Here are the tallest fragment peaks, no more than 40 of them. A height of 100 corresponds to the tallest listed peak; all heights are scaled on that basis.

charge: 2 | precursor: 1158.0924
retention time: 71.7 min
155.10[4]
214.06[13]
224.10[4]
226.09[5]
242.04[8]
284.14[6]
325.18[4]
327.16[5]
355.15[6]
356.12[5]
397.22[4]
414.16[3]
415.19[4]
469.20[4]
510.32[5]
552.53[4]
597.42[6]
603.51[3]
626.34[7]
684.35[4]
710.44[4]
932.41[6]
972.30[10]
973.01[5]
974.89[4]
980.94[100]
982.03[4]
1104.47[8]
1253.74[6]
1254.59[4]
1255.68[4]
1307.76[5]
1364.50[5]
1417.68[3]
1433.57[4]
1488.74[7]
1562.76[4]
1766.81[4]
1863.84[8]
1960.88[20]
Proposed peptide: QIIPPGFC[Carbamidomethyl]TNTNDFLSLLEK[Label:13C(6)15N(2)] [0.99]
Mods: carbamidomethylation on C8 and a heavy SILAC label on K20 | Theoretical neutral mass: 2314.1759 Da | Intensity explained: 65% | Cleavages seen: 11 of 19 | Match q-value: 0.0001 | From protein: Histone acetyltransferase type B catalytic subunit (HAT1, O14929) | Taxon: Homo sapiens | Neutral mass: 2314.170 Da
Ions assigned:
mz,ion
155.10,y1
284.14,y2
397.22,y3
510.32,y4
597.42,y5
710.44,y6
1562.76,y13
1766.81,y15
1863.84,y16
932.41,y16^2+
1960.88,y17
980.94,y17^2+
242.04,b2
355.15,b3
224.10,b2-H2O
214.06,a2
327.16,a3

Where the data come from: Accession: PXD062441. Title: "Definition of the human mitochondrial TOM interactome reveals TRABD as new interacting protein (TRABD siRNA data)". Species of origin: Homo sapiens. The sample: strain: HEK293 Flp-In T-REx; material: whole cell lysate; medium: SILAC DMEM high glucose with 10% dialyzed FBS; time: 72 h after siRNA transfection; silac mix: TRABD siRNA versus non-targeting siRNA. The protein sample was treated with trypsin for digestion. Acquisition: HCD on Orbitrap Ascend. Fragment m/z values are accurate only to about 0.5.